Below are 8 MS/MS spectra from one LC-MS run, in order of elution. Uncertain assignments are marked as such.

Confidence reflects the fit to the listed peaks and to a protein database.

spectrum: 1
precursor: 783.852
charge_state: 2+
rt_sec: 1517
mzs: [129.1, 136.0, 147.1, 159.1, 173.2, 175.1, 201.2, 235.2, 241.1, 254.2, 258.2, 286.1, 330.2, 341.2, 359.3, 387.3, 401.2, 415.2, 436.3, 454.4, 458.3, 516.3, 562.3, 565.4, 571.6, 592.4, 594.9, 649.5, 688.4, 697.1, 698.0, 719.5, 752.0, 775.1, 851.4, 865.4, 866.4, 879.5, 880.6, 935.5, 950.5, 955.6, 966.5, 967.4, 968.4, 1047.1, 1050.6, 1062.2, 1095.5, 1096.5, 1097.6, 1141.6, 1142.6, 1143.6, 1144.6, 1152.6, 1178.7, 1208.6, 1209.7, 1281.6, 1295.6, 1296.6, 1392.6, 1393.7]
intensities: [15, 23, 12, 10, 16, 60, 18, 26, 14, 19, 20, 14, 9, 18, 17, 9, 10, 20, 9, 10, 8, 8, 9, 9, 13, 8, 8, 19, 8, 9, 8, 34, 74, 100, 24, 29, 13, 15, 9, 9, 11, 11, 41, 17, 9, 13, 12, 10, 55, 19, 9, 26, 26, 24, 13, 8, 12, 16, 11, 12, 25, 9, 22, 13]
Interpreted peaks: -
Candidate: unknown

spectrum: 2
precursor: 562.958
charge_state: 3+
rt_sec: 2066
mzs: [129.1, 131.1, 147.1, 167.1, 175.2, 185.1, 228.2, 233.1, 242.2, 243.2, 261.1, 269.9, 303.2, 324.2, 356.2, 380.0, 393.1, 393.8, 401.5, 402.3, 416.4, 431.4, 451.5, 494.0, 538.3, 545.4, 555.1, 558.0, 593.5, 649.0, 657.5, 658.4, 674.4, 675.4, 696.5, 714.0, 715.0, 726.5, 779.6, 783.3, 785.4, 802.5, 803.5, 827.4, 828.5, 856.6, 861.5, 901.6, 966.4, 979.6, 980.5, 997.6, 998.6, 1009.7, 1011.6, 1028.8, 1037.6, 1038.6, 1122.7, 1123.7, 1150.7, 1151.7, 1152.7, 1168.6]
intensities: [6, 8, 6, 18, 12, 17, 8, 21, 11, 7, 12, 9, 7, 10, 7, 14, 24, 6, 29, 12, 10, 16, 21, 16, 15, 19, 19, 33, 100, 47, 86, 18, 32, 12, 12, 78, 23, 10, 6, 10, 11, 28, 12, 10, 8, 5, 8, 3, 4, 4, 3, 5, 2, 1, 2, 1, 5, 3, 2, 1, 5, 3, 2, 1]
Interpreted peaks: -
Candidate: no peptide assigned

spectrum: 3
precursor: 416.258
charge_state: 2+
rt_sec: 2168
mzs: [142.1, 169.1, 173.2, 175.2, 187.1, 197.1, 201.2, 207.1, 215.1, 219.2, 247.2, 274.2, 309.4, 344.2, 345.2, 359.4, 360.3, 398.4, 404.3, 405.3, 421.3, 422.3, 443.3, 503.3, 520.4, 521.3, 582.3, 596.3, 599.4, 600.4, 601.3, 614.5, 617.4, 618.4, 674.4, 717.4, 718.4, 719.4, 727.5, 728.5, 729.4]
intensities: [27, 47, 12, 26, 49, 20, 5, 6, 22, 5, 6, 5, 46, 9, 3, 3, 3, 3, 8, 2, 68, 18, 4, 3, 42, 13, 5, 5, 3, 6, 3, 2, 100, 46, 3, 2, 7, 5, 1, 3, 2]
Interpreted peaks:
ion	m/z
y6	617.4
a2	187.1
y6^2	309.4
y6 13C	618.4
y1	175.2
b2	215.1
b2-H2O	197.1
y7	718.4
b6	600.4
b6-H2O	582.3
b6 13C	601.3
y3	360.3
y6-H2O	599.4
Candidate: LTGTVKGR
Match confidence: 55%
Runners-up: anything else (prob. 45%)

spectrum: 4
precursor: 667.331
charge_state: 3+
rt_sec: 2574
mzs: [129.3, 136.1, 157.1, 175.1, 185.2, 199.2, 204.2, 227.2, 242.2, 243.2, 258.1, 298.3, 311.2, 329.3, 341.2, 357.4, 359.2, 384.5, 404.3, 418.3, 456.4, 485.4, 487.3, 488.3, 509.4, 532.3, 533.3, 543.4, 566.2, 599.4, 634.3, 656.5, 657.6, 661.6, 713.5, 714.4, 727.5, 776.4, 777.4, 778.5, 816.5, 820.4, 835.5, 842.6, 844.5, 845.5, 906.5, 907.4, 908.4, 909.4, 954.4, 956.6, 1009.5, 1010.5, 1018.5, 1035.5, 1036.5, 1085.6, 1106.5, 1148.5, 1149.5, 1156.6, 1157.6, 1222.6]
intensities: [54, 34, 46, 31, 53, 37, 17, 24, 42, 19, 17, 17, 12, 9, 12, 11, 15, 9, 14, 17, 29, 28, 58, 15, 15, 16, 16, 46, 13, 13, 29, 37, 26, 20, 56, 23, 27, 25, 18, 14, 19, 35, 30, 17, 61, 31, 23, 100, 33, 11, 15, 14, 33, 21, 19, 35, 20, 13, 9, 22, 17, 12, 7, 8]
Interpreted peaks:
ion	m/z
b7	844.5
y5	487.3
b6	713.5
y1-H2O	129.3
a2	242.2
immonium Y	136.1
y10	1009.5
b7 13C	845.5
y8	835.5
a4	456.4
y9	906.5
b6 13C	714.4
b10-NH3	1148.5
y10 13C	1010.5
prec-H2O^3	661.6
a7	816.5
y8^2	418.3
b10-NH3 13C	1149.5
y2	204.2
y5 13C	488.3
y7	778.5
b5	599.4
y11	1156.6
b6^2	357.4
b11	1222.6
y11 13C	1157.6
Candidate: IRITDNMFCAGYKPGEGK
Match confidence: 90%

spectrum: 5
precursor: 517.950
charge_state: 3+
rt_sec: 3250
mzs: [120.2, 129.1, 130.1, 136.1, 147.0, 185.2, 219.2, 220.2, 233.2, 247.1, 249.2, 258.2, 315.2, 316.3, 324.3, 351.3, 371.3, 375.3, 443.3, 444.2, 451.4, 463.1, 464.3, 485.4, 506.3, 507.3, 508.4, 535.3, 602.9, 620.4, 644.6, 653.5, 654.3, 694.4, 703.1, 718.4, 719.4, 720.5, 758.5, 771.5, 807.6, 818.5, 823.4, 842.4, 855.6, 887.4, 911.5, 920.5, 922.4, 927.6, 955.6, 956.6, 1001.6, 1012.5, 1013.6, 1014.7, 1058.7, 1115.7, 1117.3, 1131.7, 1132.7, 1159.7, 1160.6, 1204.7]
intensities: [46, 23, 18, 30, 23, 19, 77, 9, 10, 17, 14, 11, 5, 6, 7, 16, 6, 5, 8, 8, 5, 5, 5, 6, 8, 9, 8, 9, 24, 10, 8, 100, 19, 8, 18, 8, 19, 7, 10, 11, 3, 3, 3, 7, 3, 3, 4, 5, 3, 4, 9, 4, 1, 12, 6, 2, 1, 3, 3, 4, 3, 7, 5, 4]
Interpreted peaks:
ion	m/z
y12^2	653.5
a2	219.2
immonium F	120.2
y11^2	602.9
y1	147.0
y1-H2O	129.1
y13^2	703.1
b2	247.1
y3	351.3
y7	771.5
y12-H2O^2	644.6
y8	927.6
y11	1204.7
y9	1014.7
Candidate: FVTSCSRPPLLGFK
Match confidence: 90%

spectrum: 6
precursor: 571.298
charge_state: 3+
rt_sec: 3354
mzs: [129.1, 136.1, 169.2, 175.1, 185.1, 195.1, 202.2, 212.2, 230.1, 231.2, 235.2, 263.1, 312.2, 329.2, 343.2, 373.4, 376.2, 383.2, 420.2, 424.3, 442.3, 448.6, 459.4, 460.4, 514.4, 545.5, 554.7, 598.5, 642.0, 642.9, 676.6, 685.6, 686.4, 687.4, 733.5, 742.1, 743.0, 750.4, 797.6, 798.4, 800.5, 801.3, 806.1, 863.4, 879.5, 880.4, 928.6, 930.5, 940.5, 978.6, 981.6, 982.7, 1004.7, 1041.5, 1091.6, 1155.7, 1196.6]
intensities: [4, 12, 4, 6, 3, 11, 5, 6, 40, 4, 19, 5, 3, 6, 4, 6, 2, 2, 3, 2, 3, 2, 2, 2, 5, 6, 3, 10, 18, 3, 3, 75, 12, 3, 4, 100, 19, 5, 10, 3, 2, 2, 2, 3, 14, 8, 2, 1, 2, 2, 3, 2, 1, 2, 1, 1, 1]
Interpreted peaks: -
Candidate: unassigned

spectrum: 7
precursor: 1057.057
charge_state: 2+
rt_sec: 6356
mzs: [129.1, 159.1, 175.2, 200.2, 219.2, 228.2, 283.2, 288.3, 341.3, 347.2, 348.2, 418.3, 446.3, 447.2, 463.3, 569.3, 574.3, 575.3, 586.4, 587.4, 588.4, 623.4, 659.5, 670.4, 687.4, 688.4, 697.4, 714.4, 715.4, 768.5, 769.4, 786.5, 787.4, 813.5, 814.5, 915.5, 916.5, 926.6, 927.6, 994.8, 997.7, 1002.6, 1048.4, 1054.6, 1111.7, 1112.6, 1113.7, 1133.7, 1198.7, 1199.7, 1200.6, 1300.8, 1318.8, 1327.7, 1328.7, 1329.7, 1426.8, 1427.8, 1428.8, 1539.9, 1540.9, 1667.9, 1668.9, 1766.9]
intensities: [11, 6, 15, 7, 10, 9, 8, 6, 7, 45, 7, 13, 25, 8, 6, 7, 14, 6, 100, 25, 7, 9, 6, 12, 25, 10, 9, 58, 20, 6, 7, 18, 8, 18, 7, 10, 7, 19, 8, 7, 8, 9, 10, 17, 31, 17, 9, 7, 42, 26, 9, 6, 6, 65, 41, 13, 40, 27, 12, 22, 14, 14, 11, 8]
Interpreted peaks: -
Candidate: unidentified

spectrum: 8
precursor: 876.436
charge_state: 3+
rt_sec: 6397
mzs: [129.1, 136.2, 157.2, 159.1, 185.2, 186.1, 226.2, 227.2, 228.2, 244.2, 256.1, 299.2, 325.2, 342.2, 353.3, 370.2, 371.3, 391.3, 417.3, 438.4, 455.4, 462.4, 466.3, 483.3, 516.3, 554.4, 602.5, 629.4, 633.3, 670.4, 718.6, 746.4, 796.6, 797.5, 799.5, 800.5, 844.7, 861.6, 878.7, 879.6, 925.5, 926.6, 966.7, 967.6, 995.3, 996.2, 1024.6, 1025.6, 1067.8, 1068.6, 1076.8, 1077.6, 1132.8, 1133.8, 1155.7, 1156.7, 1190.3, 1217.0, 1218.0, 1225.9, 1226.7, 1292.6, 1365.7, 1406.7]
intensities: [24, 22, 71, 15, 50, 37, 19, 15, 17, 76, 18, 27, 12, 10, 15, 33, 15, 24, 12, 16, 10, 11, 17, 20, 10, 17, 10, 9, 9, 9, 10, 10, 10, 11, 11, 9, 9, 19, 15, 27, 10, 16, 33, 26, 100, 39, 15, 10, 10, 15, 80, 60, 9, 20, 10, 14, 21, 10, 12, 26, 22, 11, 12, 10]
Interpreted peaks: -
Candidate: unassigned

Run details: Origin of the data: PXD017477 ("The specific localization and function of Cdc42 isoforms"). The sample material stems from Homo sapiens. The proteins were cleaved with trypsin. The measurements used Orbitrap Fusion as the mass spectrometer and HCD for fragmentation. The fragment scans are low resolution (about ±0.5 m/z).